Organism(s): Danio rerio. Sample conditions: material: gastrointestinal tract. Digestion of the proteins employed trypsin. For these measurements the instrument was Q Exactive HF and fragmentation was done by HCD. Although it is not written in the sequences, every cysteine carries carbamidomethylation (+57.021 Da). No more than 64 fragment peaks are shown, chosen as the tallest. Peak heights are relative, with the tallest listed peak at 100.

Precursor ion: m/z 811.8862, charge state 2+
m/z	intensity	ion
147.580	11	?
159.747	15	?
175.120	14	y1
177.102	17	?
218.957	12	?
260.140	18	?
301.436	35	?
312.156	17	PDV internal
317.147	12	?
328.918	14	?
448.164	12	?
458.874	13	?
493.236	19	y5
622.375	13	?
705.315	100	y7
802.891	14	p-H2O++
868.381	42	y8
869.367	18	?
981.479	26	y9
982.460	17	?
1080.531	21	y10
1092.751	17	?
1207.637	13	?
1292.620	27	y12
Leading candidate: VGSSPDVLYPN[+0.9840]SGSSR (confidence 90%)
Modified residues: deamidation on N11 | Calculated monoisotopic mass: 1621.7584 Da | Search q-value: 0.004 | Protein's organism: Danio rerio | Precursor neutral mass: 1621.758 Da | Stretches of unproven order: V1-S4, P5-D6, P10-N11, S12-S15